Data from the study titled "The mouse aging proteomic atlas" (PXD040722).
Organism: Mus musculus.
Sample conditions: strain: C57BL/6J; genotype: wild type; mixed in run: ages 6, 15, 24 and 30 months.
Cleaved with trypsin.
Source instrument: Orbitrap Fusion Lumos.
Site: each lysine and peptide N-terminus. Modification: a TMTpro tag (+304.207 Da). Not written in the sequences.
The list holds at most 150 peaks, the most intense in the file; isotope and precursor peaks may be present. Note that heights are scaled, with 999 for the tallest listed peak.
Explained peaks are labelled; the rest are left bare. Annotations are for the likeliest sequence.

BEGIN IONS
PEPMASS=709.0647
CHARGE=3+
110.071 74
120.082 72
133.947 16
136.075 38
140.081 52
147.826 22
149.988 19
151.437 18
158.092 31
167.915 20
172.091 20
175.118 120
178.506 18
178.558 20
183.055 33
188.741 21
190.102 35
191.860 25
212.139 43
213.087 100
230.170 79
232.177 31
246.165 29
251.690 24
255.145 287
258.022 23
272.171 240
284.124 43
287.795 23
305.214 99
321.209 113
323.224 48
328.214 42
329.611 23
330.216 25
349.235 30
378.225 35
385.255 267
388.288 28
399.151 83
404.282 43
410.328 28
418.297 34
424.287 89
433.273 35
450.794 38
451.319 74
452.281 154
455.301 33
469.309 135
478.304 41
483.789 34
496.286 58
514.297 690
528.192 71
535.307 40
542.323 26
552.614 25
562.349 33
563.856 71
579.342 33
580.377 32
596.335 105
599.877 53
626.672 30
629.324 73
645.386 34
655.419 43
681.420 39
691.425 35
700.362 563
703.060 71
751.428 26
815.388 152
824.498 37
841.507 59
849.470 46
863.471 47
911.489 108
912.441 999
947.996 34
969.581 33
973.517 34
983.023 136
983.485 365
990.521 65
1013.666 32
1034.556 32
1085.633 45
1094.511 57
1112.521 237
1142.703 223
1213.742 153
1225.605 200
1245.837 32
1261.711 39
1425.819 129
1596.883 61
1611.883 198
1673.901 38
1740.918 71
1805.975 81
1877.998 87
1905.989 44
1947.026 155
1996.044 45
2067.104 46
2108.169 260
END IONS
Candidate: unassigned
Neutral mass: 2124.172 Da